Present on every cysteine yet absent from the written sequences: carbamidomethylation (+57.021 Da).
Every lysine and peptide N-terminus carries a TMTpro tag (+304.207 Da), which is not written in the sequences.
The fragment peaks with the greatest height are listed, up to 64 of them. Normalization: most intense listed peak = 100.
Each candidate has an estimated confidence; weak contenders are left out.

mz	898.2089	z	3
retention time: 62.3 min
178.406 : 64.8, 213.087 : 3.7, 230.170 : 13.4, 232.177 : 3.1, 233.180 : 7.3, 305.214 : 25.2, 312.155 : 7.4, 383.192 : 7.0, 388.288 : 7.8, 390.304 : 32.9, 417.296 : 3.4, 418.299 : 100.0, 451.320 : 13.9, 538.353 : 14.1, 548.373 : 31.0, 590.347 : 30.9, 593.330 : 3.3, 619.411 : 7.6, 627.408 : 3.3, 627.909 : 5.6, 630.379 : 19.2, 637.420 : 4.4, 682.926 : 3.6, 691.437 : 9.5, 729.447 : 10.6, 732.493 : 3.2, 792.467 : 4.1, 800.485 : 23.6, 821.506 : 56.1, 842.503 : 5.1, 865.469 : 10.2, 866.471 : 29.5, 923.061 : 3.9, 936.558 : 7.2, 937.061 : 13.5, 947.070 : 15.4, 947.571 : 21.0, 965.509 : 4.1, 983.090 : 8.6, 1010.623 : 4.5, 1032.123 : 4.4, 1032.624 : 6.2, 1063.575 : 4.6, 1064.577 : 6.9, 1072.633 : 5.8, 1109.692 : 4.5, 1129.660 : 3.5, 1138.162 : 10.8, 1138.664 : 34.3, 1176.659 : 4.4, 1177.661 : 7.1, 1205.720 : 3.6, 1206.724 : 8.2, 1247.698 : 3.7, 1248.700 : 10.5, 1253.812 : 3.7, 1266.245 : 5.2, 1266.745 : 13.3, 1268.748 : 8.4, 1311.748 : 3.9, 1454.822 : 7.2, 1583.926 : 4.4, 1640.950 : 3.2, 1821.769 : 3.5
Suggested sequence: IPDVAPIVSDQKPSVSK (0.99)
Mods: only the fixed ones
Molecular formula: C103[13C]21H209N23[15N]6O35
Calculated monoisotopic mass: 2691.5993 Da
Precursor mass error: +2.1 ppm
Bonds covered: 12 of 16
Protein: NK-tumor recognition protein (NKTR, P30414)
Location: 312-328
Order not fixed by the main ion series: P2-D3, P6-I7, S9-D10, P13-S14
Annotation:
451.320,y1+
538.353,y2+
637.420,y3+
821.506,y5+
1253.812,y6+
627.408,y6++
691.437,y7++
1583.926,y9+
792.467,y9++
947.070,y12++
1032.123,y14++
1138.162,y16++
418.299,b1+
630.379,b3+
729.447,b4+
800.485,b5+
1010.623,b7+
1109.692,b8+
1311.748,b10+
936.558,b12++
619.411,y3-H2O+
682.926,y7-NH3++
1129.660,y16-NH3++
390.304,a1+
213.087,internal PD
312.155,internal PDV
383.192,internal PDVA
593.330,internal PDVAPI
305.214,tag ion
937.061,b12++ iso1
947.571,y12++ iso1
1032.624,y14++ iso1
Another precursor seems to contribute: GLDPYNVLAPK (2+, m/z 898.04): y2+ 548.373, b3+ 590.347, y4+ 732.493, b7+ 1063.575, b8+ 1176.659, y8+ 1205.720, b9+ 1247.698

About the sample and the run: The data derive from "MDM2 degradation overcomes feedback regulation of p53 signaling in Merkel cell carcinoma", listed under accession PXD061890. The origin of the sample is Homo sapiens. Proteins were proteolysed with trypsin. Instrument and fragmentation method: Orbitrap Fusion Lumos, HCD.